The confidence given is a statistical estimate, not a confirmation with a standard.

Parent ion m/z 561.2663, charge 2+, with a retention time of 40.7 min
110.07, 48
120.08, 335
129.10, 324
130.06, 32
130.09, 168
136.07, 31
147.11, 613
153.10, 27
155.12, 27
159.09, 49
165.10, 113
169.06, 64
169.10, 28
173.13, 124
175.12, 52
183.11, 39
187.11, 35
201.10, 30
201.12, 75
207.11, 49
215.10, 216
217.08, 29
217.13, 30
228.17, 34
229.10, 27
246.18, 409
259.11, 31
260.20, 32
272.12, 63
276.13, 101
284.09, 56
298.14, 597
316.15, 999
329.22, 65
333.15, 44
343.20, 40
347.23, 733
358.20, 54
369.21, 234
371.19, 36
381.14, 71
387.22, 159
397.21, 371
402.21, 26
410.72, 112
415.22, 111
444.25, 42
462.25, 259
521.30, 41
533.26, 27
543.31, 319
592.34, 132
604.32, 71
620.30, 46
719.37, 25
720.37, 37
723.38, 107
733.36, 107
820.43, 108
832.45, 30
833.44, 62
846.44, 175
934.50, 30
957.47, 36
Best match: EGDPMANFIK
How sure: 0.99
Modifications: none
Molecular formula: C49H76N12O16S
Matched intensity: 25%
Bonds covered: 6 of 9
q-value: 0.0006
From protein: BUD13 homolog (BUD13, Q9BRD0)
Location: 541-550
Species: Homo sapiens
Residues whose order the peaks leave open: E1-D3, N7-F8
Labelled peaks:
| m/z | ion |
|---|---|
| 147.11 | y1+ |
| 260.20 | y2+ |
| 521.30 | y4+ |
| 592.34 | y5+ |
| 723.38 | y6+ |
| 820.43 | y7+ |
| 410.72 | y7++ |
| 129.10 | y1-H2O+ |
| 130.09 | y1-NH3+ |
| 402.21 | y7-NH3++ |
| 169.06 | b2-H2O+ |
| 284.09 | b3-H2O+ |
| 381.14 | b4-H2O+ |
| 120.08 | imm F |

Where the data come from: Sample species: Homo sapiens. Sample conditions: strain: A549; material: cell lysate immunoprecipitate; genotype: FGFR3 overexpression; extract: anti-FLAG immunoprecipitation. The sample was digested using trypsin. Fragmentation by HCD; spectra measured on Orbitrap Exploris 480.